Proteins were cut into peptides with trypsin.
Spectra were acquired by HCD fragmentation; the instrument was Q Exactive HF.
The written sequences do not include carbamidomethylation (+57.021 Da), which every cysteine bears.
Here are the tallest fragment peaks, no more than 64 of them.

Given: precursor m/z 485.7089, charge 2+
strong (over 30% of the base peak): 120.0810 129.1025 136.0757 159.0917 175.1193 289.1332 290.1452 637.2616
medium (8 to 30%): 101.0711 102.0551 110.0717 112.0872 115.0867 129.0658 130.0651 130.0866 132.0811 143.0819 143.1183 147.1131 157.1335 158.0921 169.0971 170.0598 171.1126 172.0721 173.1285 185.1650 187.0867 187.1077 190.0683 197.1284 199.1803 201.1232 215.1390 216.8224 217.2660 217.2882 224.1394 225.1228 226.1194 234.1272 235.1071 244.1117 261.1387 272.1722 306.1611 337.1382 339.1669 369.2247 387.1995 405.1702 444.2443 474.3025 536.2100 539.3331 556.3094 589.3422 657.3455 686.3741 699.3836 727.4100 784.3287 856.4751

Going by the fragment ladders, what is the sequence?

Precursor neutral mass is 969.403 Da (m/z 485.7089, charge state 2+).

The y series goes from the C-terminus, and its starting value is water plus a proton (19.018):
y1 175.1193: +156.1015 = R
y2 290.1452: +115.0259 = D
y3 405.1702: +115.0250 = D
y4 536.2100: +131.0398 = M
y5 637.2616: +101.0516 = T
y6 784.3287: +147.0671 = F
Between the last y ion and the whole peptide (MH+): 186.08 = W

We match the spectrum to WFTMDDR, calculated mass 969.401 Da.

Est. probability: 0.99
What each peak is:
- 120.0810: immonium F
- 175.1193: y1
- 159.0917: immonium W
- 637.2616: y5
- 290.1452: y2
- 784.3287: y6
- 306.1611: a2
- 405.1702: y3
- 536.2100: y4
- 158.0921: y1-NH3
- 112.0872: immonium R-NH3